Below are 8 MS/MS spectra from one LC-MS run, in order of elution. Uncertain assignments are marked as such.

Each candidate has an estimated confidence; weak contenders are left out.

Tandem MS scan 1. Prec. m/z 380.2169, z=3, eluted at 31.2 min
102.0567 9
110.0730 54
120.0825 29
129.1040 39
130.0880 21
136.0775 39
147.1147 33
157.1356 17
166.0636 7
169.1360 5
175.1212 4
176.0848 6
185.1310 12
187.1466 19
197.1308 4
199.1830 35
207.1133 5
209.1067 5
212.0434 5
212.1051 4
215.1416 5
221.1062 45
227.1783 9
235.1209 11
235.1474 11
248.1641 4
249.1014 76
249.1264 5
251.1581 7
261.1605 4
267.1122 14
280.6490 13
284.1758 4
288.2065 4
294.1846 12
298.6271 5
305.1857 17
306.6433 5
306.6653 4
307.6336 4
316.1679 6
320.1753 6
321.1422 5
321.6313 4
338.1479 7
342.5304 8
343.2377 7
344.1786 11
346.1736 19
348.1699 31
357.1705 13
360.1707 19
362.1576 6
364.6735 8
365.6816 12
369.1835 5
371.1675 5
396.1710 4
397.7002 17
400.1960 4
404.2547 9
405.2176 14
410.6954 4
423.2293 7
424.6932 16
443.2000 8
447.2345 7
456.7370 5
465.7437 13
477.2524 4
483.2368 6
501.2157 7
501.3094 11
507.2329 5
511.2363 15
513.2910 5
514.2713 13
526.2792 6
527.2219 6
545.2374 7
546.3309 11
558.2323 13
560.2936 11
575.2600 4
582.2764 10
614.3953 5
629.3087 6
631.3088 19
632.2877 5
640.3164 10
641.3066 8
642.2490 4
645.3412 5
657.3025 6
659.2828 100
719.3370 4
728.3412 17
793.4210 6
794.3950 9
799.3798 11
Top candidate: LILASN(+0.98)NQHK
Confidence: 80%
Could also be: LILASNN(+0.98)QHK (prob. 10%)
The fragments leave the site open.
Identified fragments, taking the likeliest candidate:
ion	m/z
Imm-H	110.0730
y1-H2O+	129.1040
y1-NH3+	130.0880
y1+	147.1147
a2+	199.1830
b2+	227.1783
y2+	284.1758
y6++	364.6735
y7++	400.1960
y8++	456.7370
y4+	526.2792
y5+	641.3066
y6+	728.3412
y7+	799.3798

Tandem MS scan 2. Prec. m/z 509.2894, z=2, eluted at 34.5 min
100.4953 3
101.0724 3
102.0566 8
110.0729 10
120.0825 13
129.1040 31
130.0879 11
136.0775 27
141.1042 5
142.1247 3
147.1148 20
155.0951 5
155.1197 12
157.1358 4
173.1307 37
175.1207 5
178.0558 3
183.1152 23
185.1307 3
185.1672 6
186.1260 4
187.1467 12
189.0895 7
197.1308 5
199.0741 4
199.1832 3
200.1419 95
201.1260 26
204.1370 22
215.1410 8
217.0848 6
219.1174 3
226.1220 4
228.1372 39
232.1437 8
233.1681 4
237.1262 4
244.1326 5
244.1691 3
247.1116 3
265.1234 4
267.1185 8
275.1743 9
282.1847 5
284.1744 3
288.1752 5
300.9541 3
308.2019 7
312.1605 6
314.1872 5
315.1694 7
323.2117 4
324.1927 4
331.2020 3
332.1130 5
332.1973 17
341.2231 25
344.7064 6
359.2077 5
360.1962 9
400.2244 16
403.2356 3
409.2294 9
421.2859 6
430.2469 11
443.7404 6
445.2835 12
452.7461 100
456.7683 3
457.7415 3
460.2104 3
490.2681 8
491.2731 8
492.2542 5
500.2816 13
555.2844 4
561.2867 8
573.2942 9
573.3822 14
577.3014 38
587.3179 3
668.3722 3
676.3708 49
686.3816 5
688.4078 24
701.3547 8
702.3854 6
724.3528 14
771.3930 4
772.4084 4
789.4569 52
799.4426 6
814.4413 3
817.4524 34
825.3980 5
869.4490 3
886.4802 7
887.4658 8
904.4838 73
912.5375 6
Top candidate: ISEDKIQGK
Confidence: 99%
Identified fragments:
ion	m/z
Imm-Q	101.0724
Imm-E	102.0566
y1-H2O+	129.1040
y1-NH3+	130.0879
y1+	147.1148
a2+	173.1307
b2-H2O+	183.1152
y2-H2O+	186.1260
int(SE-CO)	189.0895
int(SE-H2O)	199.0741
b2+	201.1260
y2+	204.1370
int(SE)	217.0848
int(DK)	244.1326
b3-H2O+	312.1605
y3-H2O+	314.1872
y3-NH3+	315.1694
int(SED)	332.1130
y3+	332.1973
y6++	344.7064
y7-H2O++	400.2244
y7++	409.2294
y8-H2O++	443.7404
y4+	445.2835
y8++	452.7461
int(SEDK)	460.2104
precursor-H2O++	500.2816
b5-H2O+	555.2844
b5+	573.2942
y5+	573.3822
b6-H2O+	668.3722
b6+	686.3816
y6+	688.4078
y7-H2O+	799.4426
b7+	814.4413
y7+	817.4524
y8-H2O+	886.4802
y8-NH3+	887.4658
y8+	904.4838

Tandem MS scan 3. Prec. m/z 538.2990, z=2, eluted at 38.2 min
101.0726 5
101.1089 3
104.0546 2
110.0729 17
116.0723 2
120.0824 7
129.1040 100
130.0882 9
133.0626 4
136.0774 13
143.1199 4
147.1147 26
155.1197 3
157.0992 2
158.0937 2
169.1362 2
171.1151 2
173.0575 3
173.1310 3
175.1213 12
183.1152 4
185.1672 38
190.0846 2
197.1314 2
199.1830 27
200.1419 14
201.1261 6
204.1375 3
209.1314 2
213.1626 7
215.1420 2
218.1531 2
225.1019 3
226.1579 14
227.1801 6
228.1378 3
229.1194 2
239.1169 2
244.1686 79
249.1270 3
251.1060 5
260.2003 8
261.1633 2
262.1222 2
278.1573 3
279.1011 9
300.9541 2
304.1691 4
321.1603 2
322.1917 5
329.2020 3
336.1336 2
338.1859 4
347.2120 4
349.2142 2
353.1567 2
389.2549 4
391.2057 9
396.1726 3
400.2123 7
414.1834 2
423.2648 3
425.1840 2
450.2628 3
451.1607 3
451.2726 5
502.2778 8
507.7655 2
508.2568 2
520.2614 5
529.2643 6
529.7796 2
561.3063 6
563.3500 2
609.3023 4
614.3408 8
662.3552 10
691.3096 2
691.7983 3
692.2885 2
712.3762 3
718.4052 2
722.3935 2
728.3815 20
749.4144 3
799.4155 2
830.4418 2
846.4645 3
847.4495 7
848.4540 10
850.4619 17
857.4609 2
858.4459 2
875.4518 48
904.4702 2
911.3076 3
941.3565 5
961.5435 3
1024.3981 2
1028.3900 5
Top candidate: AKFNYLYR at M+1
Confidence: 99%
Identified fragments:
ion	m/z
Imm-K	101.1089
Imm-F	120.0824
Imm-Y	136.0774
y1-NH3+	158.0937
y1+	175.1213
b2-NH3+	183.1152
b2+	200.1419
y2-NH3+	321.1603
b3-H2O+	329.2020
y2+	338.1859
b3+	347.2120
int(NYL)	391.2057
int(FNY)	425.1840
y3+	451.2726
y7++	502.2778
y4+	614.3408
y5+	728.3815
y6+	875.4518

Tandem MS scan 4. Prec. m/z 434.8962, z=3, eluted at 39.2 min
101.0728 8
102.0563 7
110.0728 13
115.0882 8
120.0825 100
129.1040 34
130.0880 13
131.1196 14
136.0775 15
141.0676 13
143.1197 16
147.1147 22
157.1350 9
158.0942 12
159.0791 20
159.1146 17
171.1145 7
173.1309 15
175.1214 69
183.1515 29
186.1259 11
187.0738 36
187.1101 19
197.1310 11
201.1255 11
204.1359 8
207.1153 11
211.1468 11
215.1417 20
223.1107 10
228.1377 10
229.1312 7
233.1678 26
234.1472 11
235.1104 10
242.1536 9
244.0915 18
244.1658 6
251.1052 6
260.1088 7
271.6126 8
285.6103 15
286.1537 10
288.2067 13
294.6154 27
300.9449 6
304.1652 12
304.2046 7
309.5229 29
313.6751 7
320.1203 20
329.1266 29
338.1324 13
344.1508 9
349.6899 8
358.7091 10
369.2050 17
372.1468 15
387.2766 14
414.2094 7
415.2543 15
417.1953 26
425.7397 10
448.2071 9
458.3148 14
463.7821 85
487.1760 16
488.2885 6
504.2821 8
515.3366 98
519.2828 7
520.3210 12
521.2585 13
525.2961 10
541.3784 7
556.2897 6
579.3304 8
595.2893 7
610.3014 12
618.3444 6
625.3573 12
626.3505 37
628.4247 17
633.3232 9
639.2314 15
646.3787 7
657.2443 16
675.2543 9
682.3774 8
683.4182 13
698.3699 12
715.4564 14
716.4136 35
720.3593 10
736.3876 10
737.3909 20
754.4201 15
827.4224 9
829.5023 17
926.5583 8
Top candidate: HN(-17.03)HDTSLGAVLR
Confidence: 70%
Identified fragments:
ion	m/z
Imm-H	110.0728
y1-NH3+	158.0942
y1+	175.1214
int(GAV)	228.1377
int(LGA)	242.1536
b4++	244.0915
b5-H2O++	285.6103
y2+	288.2067
b5++	294.6154
b6-H2O++	329.1266
b6++	338.1324
a3+	344.1508
b3+	372.1468
y3+	387.2766
y4+	458.3148
b4+	487.1760
y5+	515.3366
y6+	628.4247
b6-H2O+	657.2443
b6+	675.2543
y7+	715.4564

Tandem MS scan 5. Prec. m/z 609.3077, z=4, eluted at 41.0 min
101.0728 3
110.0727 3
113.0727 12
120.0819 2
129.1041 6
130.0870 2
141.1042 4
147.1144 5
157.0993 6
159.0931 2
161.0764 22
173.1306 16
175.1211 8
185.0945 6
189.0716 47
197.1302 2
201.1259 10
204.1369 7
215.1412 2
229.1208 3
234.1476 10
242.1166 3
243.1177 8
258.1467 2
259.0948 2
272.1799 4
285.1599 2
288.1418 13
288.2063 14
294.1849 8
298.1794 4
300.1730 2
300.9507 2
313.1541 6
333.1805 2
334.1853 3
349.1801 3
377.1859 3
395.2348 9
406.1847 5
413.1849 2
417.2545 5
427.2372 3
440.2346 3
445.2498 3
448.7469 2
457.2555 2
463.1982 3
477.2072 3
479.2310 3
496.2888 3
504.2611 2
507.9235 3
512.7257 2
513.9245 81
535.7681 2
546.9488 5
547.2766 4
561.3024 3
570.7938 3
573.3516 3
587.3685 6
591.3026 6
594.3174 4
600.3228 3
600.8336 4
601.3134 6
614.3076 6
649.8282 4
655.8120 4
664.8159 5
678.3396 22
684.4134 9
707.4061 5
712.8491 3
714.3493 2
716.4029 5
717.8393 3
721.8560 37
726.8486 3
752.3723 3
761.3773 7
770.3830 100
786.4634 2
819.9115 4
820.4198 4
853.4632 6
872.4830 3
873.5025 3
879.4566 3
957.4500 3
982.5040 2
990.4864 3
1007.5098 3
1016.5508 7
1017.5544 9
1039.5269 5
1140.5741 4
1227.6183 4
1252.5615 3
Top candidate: LWTHNLNQVEEINQQHTN(+0.98)SK
Confidence: 70%
Could also be: LWTHNLNQVEEIN(+0.98)QQHTNSK (prob. 10%)
The fragments leave the site open.
Identified fragments, taking the likeliest candidate:
ion	m/z
Imm-Q	101.0728
Imm-H	110.0727
y1-H2O+	129.1041
y1-NH3+	130.0870
y1+	147.1144
Imm-W	159.0931
y2+	234.1476
a2+	272.1799
b2+	300.1730
y3+	349.1801
b7++	440.2346
y8++	479.2310
b8++	504.2611
y9++	535.7681
y11-H2O++	655.8120
y11++	664.8159
y12++	714.3493
b7+	879.4566
y8+	957.4500
b8-NH3+	990.4864
b8+	1007.5098

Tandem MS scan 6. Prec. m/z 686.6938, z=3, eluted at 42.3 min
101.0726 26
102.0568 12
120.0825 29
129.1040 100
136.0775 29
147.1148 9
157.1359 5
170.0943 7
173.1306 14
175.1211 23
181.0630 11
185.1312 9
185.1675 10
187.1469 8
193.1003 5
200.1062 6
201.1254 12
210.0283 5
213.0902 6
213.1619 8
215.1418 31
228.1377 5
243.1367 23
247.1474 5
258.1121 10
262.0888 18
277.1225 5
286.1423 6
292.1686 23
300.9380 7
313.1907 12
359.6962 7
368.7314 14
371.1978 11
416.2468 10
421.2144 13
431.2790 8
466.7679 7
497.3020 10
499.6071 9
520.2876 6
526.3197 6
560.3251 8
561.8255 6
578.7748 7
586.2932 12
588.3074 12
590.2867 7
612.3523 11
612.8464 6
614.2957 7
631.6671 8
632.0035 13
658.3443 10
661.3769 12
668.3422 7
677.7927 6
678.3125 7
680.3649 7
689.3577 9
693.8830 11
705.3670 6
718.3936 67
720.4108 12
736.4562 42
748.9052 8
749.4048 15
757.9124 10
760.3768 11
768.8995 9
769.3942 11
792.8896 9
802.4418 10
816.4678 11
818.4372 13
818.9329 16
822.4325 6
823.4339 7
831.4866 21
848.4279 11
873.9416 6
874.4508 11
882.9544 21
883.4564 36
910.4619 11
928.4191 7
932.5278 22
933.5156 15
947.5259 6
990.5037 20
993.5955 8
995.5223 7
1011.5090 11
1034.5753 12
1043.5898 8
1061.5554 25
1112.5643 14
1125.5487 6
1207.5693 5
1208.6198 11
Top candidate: YKEVQEAFETLGTEQKR at M+2
Confidence: 99%
Identified fragments:
ion	m/z
Imm-Q	101.0726
Imm-E	102.0568
Imm-F	120.0825
Imm-Y	136.0775
y1+	175.1211
b2+	292.1686
y6++	359.6962
y7++	416.2468
b3+	421.2144
y3+	431.2790
y8++	466.7679
b4+	520.2876
y4+	560.3251
y16+++	631.6671
y16+++ 13C	632.0035
y5+	661.3769
y6+	718.3936
y13-NH3++	760.3768
y13++	768.8995
y13++ 13C	769.3942
y14++	818.4372
y14++ 13C	818.9329
y7+	831.4866
b7+	848.4279
y15-H2O++	873.9416
y15-NH3++	874.4508
y15++	882.9544
y15++ 13C	883.4564
y8+	932.5278
b10-H2O+	1207.5693

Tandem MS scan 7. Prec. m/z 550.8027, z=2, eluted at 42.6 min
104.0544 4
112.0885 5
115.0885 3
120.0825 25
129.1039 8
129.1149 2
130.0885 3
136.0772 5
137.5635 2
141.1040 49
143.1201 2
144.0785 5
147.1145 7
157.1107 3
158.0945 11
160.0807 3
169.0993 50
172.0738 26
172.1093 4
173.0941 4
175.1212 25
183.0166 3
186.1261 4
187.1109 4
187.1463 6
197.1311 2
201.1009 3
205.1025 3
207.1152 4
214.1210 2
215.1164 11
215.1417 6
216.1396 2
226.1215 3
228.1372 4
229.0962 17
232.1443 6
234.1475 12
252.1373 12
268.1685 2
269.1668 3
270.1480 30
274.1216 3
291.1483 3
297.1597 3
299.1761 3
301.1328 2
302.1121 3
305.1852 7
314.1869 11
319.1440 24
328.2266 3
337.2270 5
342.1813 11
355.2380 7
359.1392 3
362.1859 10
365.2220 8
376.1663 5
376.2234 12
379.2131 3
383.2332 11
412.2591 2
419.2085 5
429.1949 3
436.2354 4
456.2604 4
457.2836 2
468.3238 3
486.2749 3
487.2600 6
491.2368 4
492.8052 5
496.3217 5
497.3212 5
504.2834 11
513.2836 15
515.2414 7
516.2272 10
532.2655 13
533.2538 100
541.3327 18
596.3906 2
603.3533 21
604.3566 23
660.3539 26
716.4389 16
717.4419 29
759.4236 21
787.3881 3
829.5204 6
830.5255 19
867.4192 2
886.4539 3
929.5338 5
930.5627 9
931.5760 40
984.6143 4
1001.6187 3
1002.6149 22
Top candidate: (+57.02)-GGGIVFGPSPR
Confidence: 65%
Identified fragments:
ion	m/z
Imm-R-NH3	112.0885
Imm-F	120.0825
Imm-R	129.1149
a2+	144.0785
y1-H2O+	157.1107
y1-NH3+	158.0945
b2+	172.0738
y1+	175.1212
a3+	201.1009
b3+	229.0962
a4+	314.1869
b4+	342.1813
y4+	456.2604
y5+	513.2836
y6+	660.3539
y7+	759.4236
y9+	929.5338

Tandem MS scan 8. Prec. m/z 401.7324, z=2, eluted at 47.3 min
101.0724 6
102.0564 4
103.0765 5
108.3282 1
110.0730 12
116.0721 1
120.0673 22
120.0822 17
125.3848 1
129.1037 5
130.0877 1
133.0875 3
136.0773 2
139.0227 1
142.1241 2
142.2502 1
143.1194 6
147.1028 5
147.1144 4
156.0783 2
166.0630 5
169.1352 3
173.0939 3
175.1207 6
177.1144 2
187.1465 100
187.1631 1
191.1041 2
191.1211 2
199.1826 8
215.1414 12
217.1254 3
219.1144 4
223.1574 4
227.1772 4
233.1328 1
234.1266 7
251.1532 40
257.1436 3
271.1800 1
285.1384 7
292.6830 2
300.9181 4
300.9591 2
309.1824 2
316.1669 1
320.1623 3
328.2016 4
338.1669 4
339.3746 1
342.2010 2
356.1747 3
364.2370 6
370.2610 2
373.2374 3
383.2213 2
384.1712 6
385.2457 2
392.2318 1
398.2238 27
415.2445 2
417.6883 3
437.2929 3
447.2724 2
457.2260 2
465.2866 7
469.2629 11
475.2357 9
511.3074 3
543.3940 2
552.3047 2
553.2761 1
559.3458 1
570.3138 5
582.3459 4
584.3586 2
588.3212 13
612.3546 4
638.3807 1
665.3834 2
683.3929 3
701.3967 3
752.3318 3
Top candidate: TLLHFAT
Confidence: 99%
Identified fragments:
ion	m/z
y1-H2O+	102.0564
Imm-H	110.0730
y1+	120.0673
Imm-F	120.0822
y2-H2O+	173.0939
a2+	187.1465
y2+	191.1041
int(FA-CO)	191.1211
int(LL-CO)	199.1826
b2+	215.1414
int(FA)	219.1144
int(LH-CO)	223.1574
int(LL)	227.1772
int(LH)	251.1532
int(HF-CO)	257.1436
int(HF)	285.1384
y3-H2O+	320.1623
b6++	342.2010
int(HFA)	356.1747
int(LLH)	364.2370
int(LHF)	398.2238
a4+	437.2929
b4-H2O+	447.2724
y4-H2O+	457.2260
b4+	465.2866
int(LHFA)	469.2629
y4+	475.2357
int(LLHF)	511.3074
y5-H2O+	570.3138
a5+	584.3586
y5+	588.3212
b5+	612.3546
b6-H2O+	665.3834
b6+	683.3929
y6+	701.3967

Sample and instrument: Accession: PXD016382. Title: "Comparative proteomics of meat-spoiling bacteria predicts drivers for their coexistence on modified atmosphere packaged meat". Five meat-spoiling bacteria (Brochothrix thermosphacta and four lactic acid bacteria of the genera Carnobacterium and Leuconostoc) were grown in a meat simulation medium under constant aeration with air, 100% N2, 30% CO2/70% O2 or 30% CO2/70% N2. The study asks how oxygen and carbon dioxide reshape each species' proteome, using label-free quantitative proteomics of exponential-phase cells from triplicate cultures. Recorded for this sample: material: bacterial cells; medium: meat simulation medium; time: exponential growth phase. Digested with trypsin. The instrument in this experiment was Q Exactive HF-X; ions were fragmented by HCD.